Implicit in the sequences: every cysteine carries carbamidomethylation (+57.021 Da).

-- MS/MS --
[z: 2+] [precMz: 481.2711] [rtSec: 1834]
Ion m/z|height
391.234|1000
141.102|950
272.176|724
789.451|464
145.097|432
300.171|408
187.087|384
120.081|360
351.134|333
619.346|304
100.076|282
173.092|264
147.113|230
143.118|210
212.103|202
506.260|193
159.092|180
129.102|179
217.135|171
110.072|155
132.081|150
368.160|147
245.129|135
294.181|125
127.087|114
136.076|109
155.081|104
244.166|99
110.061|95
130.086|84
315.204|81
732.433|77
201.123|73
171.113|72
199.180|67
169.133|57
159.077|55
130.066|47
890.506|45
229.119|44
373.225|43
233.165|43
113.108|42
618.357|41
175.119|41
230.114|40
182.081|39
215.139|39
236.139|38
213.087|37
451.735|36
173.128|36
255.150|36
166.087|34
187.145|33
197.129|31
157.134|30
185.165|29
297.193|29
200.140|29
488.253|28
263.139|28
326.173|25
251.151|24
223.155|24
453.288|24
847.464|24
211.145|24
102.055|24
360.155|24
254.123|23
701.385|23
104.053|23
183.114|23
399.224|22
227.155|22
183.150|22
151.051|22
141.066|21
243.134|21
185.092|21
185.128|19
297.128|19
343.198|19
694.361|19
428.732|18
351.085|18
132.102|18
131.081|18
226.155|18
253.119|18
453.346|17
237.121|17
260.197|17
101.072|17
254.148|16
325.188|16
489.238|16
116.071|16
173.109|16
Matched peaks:
mz,ion
120.08,imm. F
129.10,y(1)-18
130.09,y(1)-17
145.10,a(2)
147.11,y(1)
155.08,b(2)-18
173.09,b(2)
212.10,b(3)-18
230.11,b(3)
294.18,y(2)
315.20,a(4)
325.19,b(4)-18
326.17,internal IDP
343.20,b(4)
360.16,internal DPF
373.23,y(3)-18
391.23,y(3)
399.22,internal GIID
488.25,y(4)-18
489.24,y(4)-17
506.26,y(4)
619.35,y(5)
732.43,y(6)
789.45,y(7)
890.51,y(8)
Assignment: ATGIIDPFK (prob. 99%)
Calculated monoisotopic mass: 960.5280 Da; Error: -0.4 ppm; Explained intensity: 41%; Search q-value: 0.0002; Organism: Saccharomyces cerevisiae; Termini: one end was not made by the enzyme; Residues the ladder does not order: none

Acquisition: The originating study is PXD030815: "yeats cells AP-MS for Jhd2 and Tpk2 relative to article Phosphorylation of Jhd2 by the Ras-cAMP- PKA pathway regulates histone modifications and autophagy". The sample under study is from Saccharomyces cerevisiae. Sample details: material: affinity-purified protein complexes from cell lysate; medium: YPD rich medium; time: grown to OD600 1.0; extract: anti-FLAG or IgG bead affinity purification, on-bead trypsin digest. Proteins were subjected to digestion with trypsin. Note that the data were acquired on Q Exactive HF with HCD fragmentation.